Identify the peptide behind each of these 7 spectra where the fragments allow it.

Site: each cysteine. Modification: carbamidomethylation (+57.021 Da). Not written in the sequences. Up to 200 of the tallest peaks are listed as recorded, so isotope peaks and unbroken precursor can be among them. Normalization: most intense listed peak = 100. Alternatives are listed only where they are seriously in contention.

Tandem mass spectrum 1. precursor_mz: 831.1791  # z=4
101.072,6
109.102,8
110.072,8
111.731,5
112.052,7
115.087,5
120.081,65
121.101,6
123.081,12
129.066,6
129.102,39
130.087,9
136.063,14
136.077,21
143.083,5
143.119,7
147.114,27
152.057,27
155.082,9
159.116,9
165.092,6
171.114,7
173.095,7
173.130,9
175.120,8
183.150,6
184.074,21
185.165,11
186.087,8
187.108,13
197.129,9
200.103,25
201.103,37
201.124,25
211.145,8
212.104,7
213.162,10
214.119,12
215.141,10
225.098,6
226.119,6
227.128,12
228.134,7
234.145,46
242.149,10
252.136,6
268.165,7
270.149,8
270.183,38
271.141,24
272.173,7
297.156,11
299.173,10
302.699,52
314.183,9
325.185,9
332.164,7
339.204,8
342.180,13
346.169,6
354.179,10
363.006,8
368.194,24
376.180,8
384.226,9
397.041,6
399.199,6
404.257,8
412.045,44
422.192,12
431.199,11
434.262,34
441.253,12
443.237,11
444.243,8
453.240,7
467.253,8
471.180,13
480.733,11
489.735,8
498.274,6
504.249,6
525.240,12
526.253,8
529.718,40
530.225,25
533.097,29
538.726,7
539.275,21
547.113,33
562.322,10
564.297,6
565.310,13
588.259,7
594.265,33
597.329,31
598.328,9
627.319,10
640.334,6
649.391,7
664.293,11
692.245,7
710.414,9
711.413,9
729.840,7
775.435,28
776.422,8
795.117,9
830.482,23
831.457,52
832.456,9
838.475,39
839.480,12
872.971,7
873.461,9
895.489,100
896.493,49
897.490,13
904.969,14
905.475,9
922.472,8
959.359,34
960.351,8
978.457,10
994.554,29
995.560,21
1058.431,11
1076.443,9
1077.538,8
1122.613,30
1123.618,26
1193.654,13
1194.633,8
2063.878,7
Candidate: unassigned

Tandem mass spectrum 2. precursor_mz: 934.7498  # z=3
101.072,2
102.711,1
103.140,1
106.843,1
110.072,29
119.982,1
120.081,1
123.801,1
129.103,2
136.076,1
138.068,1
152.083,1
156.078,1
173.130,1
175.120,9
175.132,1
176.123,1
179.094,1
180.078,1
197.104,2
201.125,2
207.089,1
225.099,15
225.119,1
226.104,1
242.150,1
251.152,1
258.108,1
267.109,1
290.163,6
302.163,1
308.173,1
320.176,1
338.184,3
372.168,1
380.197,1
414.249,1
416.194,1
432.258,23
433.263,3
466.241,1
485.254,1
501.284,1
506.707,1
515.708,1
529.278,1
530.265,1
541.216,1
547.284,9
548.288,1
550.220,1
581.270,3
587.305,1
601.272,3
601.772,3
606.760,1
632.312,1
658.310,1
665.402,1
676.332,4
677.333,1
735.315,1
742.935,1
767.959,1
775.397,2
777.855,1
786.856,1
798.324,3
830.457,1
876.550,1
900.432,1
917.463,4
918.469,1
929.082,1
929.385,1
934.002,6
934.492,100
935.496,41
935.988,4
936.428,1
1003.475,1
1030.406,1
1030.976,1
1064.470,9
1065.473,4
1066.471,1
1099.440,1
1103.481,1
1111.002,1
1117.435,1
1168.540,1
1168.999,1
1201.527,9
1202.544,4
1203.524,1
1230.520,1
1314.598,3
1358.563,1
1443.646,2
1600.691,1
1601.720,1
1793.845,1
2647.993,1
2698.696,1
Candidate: none found

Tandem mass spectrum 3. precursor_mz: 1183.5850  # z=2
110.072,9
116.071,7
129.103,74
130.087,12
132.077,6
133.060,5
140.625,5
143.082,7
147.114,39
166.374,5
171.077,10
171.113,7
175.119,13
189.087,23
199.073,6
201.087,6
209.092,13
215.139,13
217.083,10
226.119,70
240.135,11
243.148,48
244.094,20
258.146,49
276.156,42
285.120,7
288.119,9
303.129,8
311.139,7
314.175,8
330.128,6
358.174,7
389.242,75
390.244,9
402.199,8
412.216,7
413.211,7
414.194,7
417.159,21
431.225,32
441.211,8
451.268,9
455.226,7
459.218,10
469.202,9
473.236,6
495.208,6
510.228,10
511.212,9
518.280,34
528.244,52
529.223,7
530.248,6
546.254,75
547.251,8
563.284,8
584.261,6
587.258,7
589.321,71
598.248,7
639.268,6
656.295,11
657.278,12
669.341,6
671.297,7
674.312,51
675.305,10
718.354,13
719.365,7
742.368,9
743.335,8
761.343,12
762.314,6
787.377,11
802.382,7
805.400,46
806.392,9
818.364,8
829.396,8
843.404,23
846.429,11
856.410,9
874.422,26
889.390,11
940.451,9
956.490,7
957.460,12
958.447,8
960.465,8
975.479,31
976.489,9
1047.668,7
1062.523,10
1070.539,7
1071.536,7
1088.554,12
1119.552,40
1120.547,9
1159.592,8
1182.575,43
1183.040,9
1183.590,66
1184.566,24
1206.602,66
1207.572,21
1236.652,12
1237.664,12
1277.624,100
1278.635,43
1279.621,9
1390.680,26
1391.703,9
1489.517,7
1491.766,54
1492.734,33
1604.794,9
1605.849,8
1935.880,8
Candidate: no confident match

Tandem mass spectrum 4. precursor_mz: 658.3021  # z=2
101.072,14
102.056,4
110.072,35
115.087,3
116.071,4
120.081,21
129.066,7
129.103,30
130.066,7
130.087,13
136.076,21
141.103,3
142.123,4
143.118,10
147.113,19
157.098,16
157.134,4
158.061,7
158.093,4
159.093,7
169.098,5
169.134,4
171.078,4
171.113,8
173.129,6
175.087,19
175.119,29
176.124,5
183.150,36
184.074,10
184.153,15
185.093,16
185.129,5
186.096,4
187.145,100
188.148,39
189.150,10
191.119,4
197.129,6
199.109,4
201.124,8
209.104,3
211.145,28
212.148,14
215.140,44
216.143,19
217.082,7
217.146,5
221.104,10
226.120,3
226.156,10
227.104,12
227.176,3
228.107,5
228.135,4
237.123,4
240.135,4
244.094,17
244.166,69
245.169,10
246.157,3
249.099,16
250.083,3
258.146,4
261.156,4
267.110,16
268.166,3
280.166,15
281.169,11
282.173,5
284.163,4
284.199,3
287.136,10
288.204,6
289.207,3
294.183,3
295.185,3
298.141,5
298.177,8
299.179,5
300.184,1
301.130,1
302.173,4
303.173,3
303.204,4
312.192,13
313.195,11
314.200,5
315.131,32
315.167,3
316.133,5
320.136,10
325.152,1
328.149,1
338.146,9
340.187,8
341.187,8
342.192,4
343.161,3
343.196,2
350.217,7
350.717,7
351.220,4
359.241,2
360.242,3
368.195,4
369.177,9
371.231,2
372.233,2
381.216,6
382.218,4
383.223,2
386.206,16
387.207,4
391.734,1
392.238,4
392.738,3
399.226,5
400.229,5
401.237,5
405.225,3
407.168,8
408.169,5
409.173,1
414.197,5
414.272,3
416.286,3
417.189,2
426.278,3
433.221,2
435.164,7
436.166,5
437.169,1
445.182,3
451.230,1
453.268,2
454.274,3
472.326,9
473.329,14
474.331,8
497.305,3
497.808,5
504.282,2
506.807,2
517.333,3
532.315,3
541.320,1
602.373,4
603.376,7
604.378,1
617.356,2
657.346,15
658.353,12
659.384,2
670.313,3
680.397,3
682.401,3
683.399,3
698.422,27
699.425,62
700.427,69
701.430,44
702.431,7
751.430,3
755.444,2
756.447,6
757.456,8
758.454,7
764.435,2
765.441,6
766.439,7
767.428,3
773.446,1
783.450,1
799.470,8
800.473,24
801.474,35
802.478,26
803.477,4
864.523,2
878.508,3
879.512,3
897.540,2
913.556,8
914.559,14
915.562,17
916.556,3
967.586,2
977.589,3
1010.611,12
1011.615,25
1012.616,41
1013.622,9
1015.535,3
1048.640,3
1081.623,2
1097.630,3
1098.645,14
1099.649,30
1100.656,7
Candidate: no confident match

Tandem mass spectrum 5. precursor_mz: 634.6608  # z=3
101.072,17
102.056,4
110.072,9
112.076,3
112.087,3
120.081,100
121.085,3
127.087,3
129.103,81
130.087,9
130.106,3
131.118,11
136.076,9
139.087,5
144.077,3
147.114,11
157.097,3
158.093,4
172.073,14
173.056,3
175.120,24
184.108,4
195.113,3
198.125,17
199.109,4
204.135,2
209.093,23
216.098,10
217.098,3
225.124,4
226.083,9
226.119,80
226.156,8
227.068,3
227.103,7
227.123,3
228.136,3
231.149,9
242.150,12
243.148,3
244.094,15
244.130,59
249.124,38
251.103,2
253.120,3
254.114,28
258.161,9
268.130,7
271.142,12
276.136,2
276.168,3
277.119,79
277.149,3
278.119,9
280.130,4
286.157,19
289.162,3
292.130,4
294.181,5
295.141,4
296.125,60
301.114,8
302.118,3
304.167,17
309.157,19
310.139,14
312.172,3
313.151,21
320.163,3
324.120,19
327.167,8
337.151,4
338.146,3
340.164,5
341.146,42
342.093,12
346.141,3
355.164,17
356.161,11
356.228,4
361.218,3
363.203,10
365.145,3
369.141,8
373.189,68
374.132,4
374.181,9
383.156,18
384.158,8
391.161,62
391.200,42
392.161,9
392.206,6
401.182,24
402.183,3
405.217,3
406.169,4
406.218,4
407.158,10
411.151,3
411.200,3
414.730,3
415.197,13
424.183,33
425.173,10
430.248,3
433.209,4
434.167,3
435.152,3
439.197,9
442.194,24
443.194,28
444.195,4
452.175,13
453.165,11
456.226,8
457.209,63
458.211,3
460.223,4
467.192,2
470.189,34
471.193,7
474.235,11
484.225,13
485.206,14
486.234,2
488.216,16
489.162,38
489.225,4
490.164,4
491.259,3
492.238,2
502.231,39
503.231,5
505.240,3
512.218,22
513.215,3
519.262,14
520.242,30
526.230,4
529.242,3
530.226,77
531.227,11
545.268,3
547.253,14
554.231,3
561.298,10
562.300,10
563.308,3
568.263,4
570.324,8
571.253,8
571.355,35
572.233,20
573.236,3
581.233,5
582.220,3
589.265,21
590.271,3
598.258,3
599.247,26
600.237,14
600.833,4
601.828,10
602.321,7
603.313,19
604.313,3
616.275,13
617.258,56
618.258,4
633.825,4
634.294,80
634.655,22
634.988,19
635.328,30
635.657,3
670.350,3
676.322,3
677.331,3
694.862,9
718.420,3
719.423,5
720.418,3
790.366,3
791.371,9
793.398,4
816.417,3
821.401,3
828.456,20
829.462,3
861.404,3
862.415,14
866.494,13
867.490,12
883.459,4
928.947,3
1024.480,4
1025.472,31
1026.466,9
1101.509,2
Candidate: NGVDKGVFEQPKGPSGGTK
Est. probability: 0.65
Peak labels: 120.081 = immonium F, 129.103 = y1-H2O, 249.124 = b5-NH3 2+, 254.114 = b3-NH3, 828.456 = y9, 603.313 = y7, 101.072 = immonium Q, 172.073 = b2, 271.142 = b3, 147.114 = y1, 694.862 = y14 2+, 130.087 = y1-NH3, 369.141 = b4-NH3, 327.167 = b7-NH3 2+, 406.218 = y9-NH3 2+, 102.056 = immonium E, 225.124 = y5 2+, 130.106 = y1-H2O 13C, 121.085 = immonium F 13C, 414.730 = y9 2+, 670.350 = b7, 243.148 = a3, 829.462 = y9 13C, 144.077 = a2, 604.313 = y7 13C

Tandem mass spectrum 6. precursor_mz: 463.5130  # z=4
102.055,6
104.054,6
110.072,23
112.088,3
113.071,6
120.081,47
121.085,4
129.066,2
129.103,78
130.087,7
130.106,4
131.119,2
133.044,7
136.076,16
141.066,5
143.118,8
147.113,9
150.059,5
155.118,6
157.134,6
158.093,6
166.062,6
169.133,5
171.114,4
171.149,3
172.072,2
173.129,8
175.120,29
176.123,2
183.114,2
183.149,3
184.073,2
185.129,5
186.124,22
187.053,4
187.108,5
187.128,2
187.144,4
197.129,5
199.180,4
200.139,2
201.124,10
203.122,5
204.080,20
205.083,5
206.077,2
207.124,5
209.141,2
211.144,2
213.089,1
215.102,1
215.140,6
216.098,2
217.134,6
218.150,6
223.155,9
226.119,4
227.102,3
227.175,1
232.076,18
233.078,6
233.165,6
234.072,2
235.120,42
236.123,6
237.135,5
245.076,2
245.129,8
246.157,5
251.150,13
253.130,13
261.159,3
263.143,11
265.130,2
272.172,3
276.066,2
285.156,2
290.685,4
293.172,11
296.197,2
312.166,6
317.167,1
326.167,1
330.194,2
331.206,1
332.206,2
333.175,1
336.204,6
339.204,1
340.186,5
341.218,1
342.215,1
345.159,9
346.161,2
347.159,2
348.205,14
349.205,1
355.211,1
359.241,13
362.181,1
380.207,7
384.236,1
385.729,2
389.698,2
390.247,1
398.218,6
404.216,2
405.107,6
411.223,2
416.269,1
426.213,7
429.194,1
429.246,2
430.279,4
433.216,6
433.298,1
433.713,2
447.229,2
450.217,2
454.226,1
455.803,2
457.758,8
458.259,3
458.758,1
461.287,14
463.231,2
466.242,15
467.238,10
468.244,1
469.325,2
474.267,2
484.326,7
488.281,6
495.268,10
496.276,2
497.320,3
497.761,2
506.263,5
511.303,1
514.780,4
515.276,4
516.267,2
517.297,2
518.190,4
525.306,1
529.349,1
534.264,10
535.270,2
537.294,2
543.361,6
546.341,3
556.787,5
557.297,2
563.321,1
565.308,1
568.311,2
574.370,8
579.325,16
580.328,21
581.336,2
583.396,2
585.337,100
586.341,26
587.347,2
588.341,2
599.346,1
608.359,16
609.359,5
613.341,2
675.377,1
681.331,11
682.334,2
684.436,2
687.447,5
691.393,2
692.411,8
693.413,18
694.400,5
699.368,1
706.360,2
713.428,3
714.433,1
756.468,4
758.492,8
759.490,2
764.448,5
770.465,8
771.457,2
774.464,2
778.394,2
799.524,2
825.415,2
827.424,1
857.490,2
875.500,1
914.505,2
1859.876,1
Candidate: unassigned

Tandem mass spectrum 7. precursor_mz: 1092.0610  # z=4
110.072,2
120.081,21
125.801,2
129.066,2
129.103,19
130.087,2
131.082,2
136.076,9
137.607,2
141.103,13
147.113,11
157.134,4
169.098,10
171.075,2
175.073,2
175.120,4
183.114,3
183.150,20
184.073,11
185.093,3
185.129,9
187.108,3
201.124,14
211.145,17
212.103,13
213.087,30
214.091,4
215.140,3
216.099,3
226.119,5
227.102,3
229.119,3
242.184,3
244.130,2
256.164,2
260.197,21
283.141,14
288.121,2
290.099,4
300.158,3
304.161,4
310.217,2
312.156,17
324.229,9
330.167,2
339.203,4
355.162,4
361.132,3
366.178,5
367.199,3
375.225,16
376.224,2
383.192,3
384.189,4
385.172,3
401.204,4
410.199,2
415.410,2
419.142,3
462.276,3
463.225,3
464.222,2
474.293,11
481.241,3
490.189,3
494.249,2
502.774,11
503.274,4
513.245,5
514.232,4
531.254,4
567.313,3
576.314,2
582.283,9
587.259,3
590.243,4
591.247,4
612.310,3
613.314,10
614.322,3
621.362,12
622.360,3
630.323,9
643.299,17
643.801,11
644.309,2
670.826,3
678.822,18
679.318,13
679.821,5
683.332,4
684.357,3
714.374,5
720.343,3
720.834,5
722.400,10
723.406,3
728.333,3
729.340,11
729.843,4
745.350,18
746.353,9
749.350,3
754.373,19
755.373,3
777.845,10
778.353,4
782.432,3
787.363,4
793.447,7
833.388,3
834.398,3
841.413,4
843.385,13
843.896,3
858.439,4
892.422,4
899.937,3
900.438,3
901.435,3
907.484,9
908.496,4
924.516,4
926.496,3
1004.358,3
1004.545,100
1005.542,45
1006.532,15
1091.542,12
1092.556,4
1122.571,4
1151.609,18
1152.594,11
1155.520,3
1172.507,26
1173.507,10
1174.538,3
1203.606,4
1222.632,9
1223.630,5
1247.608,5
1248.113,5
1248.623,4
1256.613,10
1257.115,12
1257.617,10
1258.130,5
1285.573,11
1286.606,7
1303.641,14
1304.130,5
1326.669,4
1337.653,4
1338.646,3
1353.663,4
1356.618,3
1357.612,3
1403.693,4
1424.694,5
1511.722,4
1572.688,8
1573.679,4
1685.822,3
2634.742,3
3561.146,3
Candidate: no reliable match

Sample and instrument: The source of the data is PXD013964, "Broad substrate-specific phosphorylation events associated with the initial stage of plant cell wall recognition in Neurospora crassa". The specimen is from Neurospora crassa. The digesting enzyme was trypsin. Instrument of acquisition: Q Exactive.